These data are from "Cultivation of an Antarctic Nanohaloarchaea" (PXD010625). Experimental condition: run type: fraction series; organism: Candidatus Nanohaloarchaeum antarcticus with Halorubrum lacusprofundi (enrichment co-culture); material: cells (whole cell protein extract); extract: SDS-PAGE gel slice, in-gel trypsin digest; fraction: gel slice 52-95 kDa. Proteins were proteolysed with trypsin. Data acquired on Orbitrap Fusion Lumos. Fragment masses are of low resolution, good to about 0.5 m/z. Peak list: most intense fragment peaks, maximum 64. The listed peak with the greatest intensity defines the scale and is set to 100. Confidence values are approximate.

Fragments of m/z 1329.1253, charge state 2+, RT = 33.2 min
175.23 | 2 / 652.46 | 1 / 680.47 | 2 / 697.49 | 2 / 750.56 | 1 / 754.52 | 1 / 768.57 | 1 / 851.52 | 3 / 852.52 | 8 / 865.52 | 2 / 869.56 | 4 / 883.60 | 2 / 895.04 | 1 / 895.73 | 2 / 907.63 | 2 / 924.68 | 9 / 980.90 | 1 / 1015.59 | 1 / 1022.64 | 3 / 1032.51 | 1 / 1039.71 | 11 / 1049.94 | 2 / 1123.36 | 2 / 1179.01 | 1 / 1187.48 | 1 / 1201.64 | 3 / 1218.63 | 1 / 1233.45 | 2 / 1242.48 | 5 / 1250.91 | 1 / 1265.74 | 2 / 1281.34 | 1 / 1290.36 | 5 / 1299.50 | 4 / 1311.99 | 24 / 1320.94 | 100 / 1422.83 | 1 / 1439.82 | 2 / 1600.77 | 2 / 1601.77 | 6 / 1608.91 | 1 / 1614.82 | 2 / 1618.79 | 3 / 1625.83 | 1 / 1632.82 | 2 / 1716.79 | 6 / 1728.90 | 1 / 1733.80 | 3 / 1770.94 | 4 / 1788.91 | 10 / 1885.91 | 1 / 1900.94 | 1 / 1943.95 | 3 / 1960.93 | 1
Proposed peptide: QGVQFHGDYGELTADDMVYSIRR - 99%
Monoisotopic mass: 2656.2340 Da
Error: +0.8 ppm
Explained intensity: 34%
Neutral mass: 2656.236 Da
Order taken from the database: Q1-Q4, H6-D8, G10-E11, L12-D15, M17-R22
Annotated peaks: y1 = 175.23; b6-NH3 = 680.47; b8-H2O = 851.52; b8-NH3 = 852.52; b8 = 869.56; y7 = 924.68; y8-NH3 = 1022.64; b9 = 1032.51; y8 = 1039.71; y18^2 = 1049.94; y19^2 = 1123.36; b11-NH3 = 1201.64; b11 = 1218.63; b15-H2O = 1600.77; b15-NH3 = 1601.77; b15 = 1618.79; b16-NH3 = 1716.79; b16 = 1733.80; y15-H2O = 1770.94; y15 = 1788.91; y16-H2O = 1885.91; y17-NH3 = 1943.95